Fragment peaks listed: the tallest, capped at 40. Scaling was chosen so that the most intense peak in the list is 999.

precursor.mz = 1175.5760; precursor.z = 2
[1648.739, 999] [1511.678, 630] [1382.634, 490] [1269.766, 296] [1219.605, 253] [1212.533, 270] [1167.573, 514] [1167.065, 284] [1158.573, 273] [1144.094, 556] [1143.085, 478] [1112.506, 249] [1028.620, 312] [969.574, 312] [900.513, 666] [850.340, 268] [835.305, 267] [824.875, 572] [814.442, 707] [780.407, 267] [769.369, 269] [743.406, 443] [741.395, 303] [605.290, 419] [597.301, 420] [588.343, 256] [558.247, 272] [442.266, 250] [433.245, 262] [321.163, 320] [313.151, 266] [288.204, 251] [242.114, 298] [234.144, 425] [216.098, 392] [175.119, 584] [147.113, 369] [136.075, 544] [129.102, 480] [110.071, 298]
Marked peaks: 110.07 immonium H, 136.08 immonium Y, 175.12 y1, 442.27 b4, 588.34 y5, 814.44 y7, 824.88 y14++, 1167.07 parent-NH3++, 1167.57 parent-NH3++ isotope, 1219.61 y11, 1382.63 y12, 1511.68 y13, 1648.74 y14
Peptide: LLNTFIHEM[Dioxidation]GNAYPELTAQR
Assignment confidence: 40%
Observed mass: 2349.137 Da

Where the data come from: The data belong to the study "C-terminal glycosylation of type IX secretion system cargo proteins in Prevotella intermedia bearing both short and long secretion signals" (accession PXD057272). Derived from Prevotella intermedia ATCC 25611 = DSM 20706. Experimental condition: strain: ATCC 25611; medium: brain-heart infusion and tryptic soy broth with hemin, vitamin K and cysteine; time: 24 h growth. Proteins were proteolysed with trypsin. Measurements were performed with Orbitrap Fusion Lumos as the instrument.